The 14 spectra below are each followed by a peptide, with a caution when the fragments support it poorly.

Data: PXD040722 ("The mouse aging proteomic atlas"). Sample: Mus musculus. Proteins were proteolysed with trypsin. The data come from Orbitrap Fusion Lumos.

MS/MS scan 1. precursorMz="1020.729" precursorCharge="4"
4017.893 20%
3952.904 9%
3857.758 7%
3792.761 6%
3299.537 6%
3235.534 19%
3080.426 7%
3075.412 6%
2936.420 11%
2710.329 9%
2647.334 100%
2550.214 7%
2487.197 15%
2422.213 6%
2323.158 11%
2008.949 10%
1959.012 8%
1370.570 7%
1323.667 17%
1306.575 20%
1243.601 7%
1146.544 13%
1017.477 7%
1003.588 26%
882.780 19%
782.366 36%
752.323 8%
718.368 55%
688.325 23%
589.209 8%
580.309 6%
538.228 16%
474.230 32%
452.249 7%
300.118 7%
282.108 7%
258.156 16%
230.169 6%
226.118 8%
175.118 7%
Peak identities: y1 +R = 175.118, y4 +SEM[+15.9949] = 538.228, y6 +VD = 752.323, y20 = 2710.329, b1 +[+304.2071]-M[+15.9949] = 452.249, b3 +GA = 580.309, b5 +SD = 782.366, b11 = 1370.570, y2-CH4SO = 258.156, y4-CH4SO = 474.230, y6-CH4SO = 688.325, y10-CH4SO = 1146.544, b5-CH4SO = 718.368, b8-CH4SO = 1017.477, b11-CH4SO = 1306.575
Putative peptide: [+304.2071]-M[+15.9949]GASDPSDSSDPQVAK[+304.2071]EREEEPVFDVDSEM[+15.9949]R
Confidence: toss-up

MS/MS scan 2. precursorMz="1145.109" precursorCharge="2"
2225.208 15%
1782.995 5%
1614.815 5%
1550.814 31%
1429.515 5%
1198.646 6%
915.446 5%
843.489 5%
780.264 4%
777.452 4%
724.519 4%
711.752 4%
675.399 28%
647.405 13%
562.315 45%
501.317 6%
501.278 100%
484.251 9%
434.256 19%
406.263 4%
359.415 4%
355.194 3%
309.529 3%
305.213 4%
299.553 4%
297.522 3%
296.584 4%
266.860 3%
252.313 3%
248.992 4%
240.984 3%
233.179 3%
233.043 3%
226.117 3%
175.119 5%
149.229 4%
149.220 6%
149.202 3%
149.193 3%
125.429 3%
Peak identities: y1 +R = 175.119, y4 +PQT = 501.278, y8 = 915.446, y15 = 1614.815, b1 +[+304.2071]-E = 434.256, b2 +Q = 562.315, b3 +I = 675.399, b5 +PA = 843.489, y4-NH3 = 484.251, y15-CH4SO = 1550.814, a1 = 406.263, a3 = 647.405, PQ internal = 226.117, cleaved tag = 305.213
Putative peptide: [+304.2071]-EQIPAGTM[+15.9949]LLAVEDPQTR
Confidence: very likely
Chemical formula: C92[13C]7H166N24[15N]2O33S
Monoisotopic mass: 2288.2007 Da
Residues the ladder does not order: P4-A5, G6-L10, A11-D14, P15-T17

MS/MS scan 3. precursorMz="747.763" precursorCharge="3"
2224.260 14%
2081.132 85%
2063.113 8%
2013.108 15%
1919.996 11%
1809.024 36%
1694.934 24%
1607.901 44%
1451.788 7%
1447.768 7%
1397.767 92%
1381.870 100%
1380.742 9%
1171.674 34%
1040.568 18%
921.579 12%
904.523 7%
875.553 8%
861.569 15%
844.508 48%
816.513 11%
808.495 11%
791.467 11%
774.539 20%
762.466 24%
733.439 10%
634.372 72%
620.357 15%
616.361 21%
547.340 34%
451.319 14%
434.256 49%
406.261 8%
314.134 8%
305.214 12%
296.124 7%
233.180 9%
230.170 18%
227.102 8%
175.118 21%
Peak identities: y1 +R = 175.118, y4 +SNK[+304.2071] = 808.495, y5 +L = 921.579, y7 +SY = 1171.674, y9 +PE = 1397.767, y11 +PL = 1607.901, y12 +S = 1694.934, b1 +[+304.2071]-E = 434.256, b2 +L = 547.340, b3 +S = 634.372, b5 +PL = 844.508, y4-NH3 = 791.467, y9-NH3 = 1380.742, b3-H2O = 616.361, a1 = 406.261, a5 = 816.513, PE internal = 227.102, PES-H2O internal = 296.124, PES internal = 314.134, cleaved tag = 305.214
Putative peptide: [+304.2071]-ELSPLPESYLSNK[+304.2071]R
Confidence: near certain
Chemical formula: C88[13C]14H167N21[15N]4O30
Monoisotopic mass: 2240.2662 Da
Residues the ladder does not order: P4-L5, P6-E7, S8-Y9, S11-K13

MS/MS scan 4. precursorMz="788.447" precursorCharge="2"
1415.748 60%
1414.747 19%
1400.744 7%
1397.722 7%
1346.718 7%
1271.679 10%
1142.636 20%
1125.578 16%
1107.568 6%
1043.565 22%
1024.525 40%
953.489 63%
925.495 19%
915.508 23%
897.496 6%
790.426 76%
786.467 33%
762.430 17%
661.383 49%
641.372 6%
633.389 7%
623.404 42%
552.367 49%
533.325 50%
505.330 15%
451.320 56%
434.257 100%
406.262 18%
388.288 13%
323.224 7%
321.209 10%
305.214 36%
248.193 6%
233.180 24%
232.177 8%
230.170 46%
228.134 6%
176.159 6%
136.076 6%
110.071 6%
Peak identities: y1 +K[+304.2071] = 451.320, y2 +T = 552.367, y3 +A = 623.404, y4 +Y = 786.467, y5 +E = 915.508, y6 +Q = 1043.565, y7 +V = 1142.636, b1 +[+304.2071]-E = 434.257, b2 +V = 533.325, b3 +Q = 661.383, b4 +E = 790.426, b5 +Y = 953.489, b6 +A = 1024.525, b7 +T = 1125.578, y5-H2O = 897.496, b7-H2O = 1107.568, a1 = 406.262, a2 = 505.330, a3 = 633.389, a4 = 762.430, a5 = 925.495, VQ internal = 228.134, immonium Y = 136.076, cleaved tag = 305.214
Putative peptide: [+304.2071]-EVQEYATK[+304.2071]
Confidence: near certain
Chemical formula: C58[13C]14H116N12[15N]4O22
Monoisotopic mass: 1574.8801 Da
Residues the ladder does not order: none

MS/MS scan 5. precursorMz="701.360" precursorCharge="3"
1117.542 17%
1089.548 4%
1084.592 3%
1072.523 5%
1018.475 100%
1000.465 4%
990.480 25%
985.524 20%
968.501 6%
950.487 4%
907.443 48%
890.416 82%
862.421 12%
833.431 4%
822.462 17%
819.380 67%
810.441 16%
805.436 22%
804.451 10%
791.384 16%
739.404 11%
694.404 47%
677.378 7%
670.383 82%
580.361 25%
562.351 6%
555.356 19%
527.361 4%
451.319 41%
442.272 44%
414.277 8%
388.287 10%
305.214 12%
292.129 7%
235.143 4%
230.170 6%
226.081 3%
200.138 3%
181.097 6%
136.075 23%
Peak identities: y1 +K[+304.2071] = 451.319, y2 +E = 580.361, y3 +N = 694.404, y4 +Q = 822.462, y5 +Y = 985.524, y6 +V = 1084.592, b1 +[+304.2071]-H = 442.272, b2 +I = 555.356, b3 +D = 670.383, b4 +C[+45.9877] = 819.380, b5 +A = 890.416, b6 +Q = 1018.475, b7 +V = 1117.542, y2-H2O = 562.351, y3-NH3 = 677.378, y4-H2O = 804.451, y4-NH3 = 805.436, y5-NH3 = 968.501, b6-H2O = 1000.465, a1 = 414.277, a2 = 527.361, a4 = 791.384, a5 = 862.421, a6 = 990.480, a7 = 1089.548, YQ internal = 292.129, immonium Y = 136.075, cleaved tag = 305.214
Putative peptide: [+304.2071]-HIDC[+45.9877]AQVYQNEK[+304.2071]
Confidence: very likely

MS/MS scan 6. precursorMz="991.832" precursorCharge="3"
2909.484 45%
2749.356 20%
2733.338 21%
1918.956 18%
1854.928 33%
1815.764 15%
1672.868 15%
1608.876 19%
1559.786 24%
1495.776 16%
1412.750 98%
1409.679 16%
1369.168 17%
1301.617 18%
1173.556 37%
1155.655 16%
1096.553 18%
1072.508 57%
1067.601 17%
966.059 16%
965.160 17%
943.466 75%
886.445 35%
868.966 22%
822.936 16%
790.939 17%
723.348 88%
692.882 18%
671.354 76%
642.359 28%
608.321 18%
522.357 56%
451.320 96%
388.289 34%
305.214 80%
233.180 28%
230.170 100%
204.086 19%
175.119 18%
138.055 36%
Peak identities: y1 +K[+304.2071] = 451.320, y2 +A = 522.357, y3 +C[+45.9877] = 671.354, y5 +SQ = 886.445, y6 +G = 943.466, y7 +E = 1072.508, y8 +T = 1173.556, y9 +Q = 1301.617, b3 +[+304.2071]-SSE = 608.321, b4 +D = 723.348, b5 +K[+304.2071] = 1155.655, b6++ +Q = 642.359, b7 +E = 1412.750, b8 +M[+15.9949] = 1559.786, b9 +L = 1672.868, b9-CH4SO = 1608.876, cleaved tag = 305.214
Putative peptide: [+304.2071]-SSEDK[+304.2071]QEM[+15.9949]LQTEGSQC[+45.9877]AK[+304.2071]
Confidence: very likely

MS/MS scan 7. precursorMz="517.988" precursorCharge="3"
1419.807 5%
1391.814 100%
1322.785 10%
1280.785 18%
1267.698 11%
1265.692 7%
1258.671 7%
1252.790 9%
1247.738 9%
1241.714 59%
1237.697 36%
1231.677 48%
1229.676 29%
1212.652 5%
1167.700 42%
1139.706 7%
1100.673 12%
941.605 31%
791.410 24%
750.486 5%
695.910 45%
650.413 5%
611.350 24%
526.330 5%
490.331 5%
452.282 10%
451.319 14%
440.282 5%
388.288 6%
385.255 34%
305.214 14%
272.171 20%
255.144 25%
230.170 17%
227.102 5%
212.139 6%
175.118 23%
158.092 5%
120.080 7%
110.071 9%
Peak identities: y1 +R = 175.118, y2 +P = 272.171, y3 +L = 385.255, y5 +PE = 611.350, y7 +GK[+304.2071] = 1100.673, b1 +[+304.2071]-F = 452.282, b3 +GK[+304.2071] = 941.605, b5 +PE = 1167.700, b6 +L = 1280.785, y1-NH3 = 158.092, y2-NH3 = 255.144, a5 = 1139.706, a6 = 1252.790, immonium F = 120.080, cleaved tag = 305.214
Putative peptide: [+304.2071]-FGK[+304.2071]PELPR
Confidence: near certain
Chemical formula: C60[13C]14H120N14[15N]4O17
Monoisotopic mass: 1550.9430 Da
Residues the ladder does not order: G2-K3, P4-E5

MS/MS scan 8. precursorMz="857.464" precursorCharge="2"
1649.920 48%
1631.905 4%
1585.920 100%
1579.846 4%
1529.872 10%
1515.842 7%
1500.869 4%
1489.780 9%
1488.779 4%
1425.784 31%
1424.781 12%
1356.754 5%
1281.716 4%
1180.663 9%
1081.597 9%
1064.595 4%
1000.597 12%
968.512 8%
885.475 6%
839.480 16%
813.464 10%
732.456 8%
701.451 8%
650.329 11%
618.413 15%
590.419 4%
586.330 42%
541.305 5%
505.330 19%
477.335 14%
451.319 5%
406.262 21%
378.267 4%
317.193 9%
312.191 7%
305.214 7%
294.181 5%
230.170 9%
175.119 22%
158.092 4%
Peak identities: y1 +R = 175.119, y5 = 650.329, b1 +[+304.2071]-T = 406.262, b2 +V = 505.330, b3 +L = 618.413, b7 = 1064.595, y1-NH3 = 158.092, y5-CH4SO = 586.330, y8-CH4SO = 885.475, b4-CH4SO = 701.451, b7-CH4SO = 1000.597, a1 = 378.267, a2 = 477.335, a3 = 590.419, cleaved tag = 305.214
Putative peptide: [+304.2071]-TVLM[+15.9949]LADQM[+15.9949]ISR
Confidence: very likely
Chemical formula: C66[13C]7H129N17[15N]2O23S2
Monoisotopic mass: 1712.9126 Da
Residues the ladder does not order: M4-D7, Q8-S11

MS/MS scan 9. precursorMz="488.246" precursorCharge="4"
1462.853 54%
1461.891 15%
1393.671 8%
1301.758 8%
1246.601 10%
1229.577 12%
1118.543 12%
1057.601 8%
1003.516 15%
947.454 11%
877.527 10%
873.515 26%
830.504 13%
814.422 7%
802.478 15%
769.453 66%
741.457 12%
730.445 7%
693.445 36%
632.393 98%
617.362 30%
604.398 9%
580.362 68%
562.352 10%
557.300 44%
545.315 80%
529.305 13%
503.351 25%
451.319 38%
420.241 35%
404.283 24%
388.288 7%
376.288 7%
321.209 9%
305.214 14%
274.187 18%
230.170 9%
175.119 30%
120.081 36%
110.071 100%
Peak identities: y1 +R = 175.119, y4 +VRD = 545.315, y8 = 1003.516, y9 +D = 1118.543, y10 +Q = 1246.601, y11 +F = 1393.671, b1 +[+304.2071]-D = 420.241, b2 +H = 557.300, b5 +FQD = 947.454, y10-NH3 = 1229.577, b4-H2O = 814.422, a2 = 529.305, immonium H = 110.071, immonium F = 120.081, cleaved tag = 305.214
Putative peptide: [+304.2071]-DHFQDTLEDVRDR
Confidence: near certain
Chemical formula: C76[13C]7H129N23[15N]2O29
Monoisotopic mass: 1948.9564 Da
Residues the ladder does not order: T6-D9, V10-D12

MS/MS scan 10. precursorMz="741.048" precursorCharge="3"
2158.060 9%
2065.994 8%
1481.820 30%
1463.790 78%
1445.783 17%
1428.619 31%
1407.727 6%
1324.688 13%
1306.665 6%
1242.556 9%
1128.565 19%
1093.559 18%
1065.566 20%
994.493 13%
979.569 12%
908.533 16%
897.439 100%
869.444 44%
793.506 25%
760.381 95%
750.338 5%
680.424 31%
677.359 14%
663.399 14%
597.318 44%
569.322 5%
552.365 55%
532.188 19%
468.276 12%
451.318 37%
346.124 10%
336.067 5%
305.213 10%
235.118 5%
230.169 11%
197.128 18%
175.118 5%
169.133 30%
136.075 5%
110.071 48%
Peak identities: y1 +K[+304.2071] = 451.318, y2 +T = 552.365, y3 +Q = 680.424, y4 +L = 793.506, y5 +D = 908.533, y6 +A = 979.569, y7 +C[+45.9877] = 1128.565, y9 +PV = 1324.688, b1 +[+304.2071]-Y = 468.276, b2 +E = 597.318, b3 +Y = 760.381, b4 +H = 897.439, b5 +P = 994.493, b6 +V = 1093.559, b7 +C[+45.9877] = 1242.556, b9 +AD = 1428.619, y3-NH3 = 663.399, a2 = 569.322, a4 = 869.444, a6 = 1065.566, PV-CO internal = 169.133, PV internal = 197.128, HP internal = 235.118, C[+45.9877]AD internal = 336.067, PVC[+45.9877] internal = 346.124, PVC[+45.9877]AD internal = 532.188, immonium H = 110.071, immonium Y = 136.075, cleaved tag = 305.213
Putative peptide: [+304.2071]-YEYHPVC[+45.9877]ADLQTK[+304.2071]
Confidence: very likely

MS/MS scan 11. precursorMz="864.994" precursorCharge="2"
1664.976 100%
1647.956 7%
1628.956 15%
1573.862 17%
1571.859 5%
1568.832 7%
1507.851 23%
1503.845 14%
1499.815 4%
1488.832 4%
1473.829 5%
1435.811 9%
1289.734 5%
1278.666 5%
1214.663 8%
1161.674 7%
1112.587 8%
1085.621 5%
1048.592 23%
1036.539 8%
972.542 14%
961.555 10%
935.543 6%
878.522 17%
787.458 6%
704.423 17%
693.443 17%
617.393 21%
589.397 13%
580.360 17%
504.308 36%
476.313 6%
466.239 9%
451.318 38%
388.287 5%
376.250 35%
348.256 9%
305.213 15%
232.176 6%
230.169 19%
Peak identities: y1 +K[+304.2071] = 451.318, y2 +E = 580.360, y3 +L = 693.443, y5 +GQ = 878.522, y7 +SM[+15.9949] = 1112.587, b1 +[+304.2071]-A = 376.250, b2 +Q = 504.308, b3 +I = 617.393, b4 +S = 704.423, b7 +M[+15.9949]GQ = 1036.539, b9 +LE = 1278.666, y6-CH4SO = 961.555, y7-CH4SO = 1048.592, y8-CH4SO = 1161.674, y9-CH4SO = 1289.734, b5-CH4SO = 787.458, b7-CH4SO = 972.542, b8-CH4SO = 1085.621, b9-CH4SO = 1214.663, a1 = 348.256, a2 = 476.313, a3 = 589.397, cleaved tag = 305.213
Putative peptide: [+304.2071]-AQISM[+15.9949]GQLEK[+304.2071]
Confidence: near certain
Chemical formula: C62[13C]14H131N15[15N]4O23S
Monoisotopic mass: 1727.9737 Da
Residues the ladder does not order: G6-Q7

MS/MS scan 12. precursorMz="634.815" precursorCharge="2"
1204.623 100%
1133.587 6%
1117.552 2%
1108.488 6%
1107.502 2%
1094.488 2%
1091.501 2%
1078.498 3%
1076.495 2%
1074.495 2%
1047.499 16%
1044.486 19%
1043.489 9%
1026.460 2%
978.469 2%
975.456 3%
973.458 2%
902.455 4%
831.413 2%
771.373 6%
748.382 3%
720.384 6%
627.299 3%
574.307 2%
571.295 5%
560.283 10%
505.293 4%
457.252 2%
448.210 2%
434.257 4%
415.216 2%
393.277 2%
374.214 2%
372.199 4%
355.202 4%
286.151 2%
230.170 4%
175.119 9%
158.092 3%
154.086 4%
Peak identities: y1 +R = 175.119, y3 +AQ = 374.214, b1 +[+304.2071]-E = 434.257, b2 +A = 505.293, b4 +EN = 748.382, y1-NH3 = 158.092, y2-NH3 = 286.151, y4-CH4SO = 457.252, y5-CH4SO = 571.295, y7-CH4SO = 771.373, b5-CH4SO = 831.413, b6-CH4SO = 902.455, b7-H2O = 1076.495, a4 = 720.384
Putative peptide: [+304.2071]-EAENM[+15.9949]AQR
Confidence: very likely
Chemical formula: C44[13C]7H86N14[15N]2O19S
Monoisotopic mass: 1267.6151 Da
Residues the ladder does not order: E3-N4, A6-Q7

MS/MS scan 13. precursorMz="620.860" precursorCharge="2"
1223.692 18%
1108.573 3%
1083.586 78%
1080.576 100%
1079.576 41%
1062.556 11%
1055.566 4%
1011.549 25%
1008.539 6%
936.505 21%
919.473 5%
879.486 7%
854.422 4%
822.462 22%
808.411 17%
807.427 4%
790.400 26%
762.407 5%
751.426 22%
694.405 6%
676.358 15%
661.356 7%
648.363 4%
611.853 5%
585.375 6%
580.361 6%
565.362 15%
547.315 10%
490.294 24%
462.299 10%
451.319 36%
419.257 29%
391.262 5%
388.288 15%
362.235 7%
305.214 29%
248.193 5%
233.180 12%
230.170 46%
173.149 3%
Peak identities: y1 +K[+304.2071] = 451.319, y2 +E = 580.361, y3 +N = 694.405, y4 +G = 751.426, y5 +A = 822.462, y6 +G = 879.486, b1 +[+304.2071]-G = 362.235, b2 +G = 419.257, b3 +A = 490.294, b4 +G = 547.315, b5 +N = 661.356, b6 +E = 790.400, a2 = 391.262, a3 = 462.299, a6 = 762.407, precursor-H2O++ = 611.853, cleaved tag = 305.214
Putative peptide: [+304.2071]-GGAGNEK[+304.2071]
Confidence: near certain
Chemical formula: C40[13C]14H91N11[15N]4O17
Monoisotopic mass: 1239.7068 Da
Residues the ladder does not order: none

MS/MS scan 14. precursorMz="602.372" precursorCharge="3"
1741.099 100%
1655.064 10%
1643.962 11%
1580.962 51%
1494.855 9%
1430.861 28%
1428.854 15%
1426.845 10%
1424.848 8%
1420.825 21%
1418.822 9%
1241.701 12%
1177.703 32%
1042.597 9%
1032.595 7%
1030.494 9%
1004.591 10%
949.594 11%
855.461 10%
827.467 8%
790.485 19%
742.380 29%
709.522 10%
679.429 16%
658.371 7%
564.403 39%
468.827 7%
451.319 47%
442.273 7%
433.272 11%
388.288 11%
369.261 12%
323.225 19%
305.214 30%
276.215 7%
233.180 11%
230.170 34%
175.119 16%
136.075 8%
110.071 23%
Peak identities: y1 +K[+304.2071] = 451.319, y2 +L = 564.403, y3 +D = 679.429, b1++ +[+304.2071]-K[+304.2071] = 369.261, b5 = 1241.701, y6-CH4SO = 1004.591, b3-CH4SO = 949.594, b5-CH4SO = 1177.703, a1 = 709.522, cleaved tag = 305.214
Putative peptide: [+304.2071]-K[+304.2071]M[+15.9949]EIDLK[+304.2071]
Confidence: likely
Lower-ranked matches: [+304.2071]-K[+304.2071]LEM[+15.9949]DLK[+304.2071] - long shot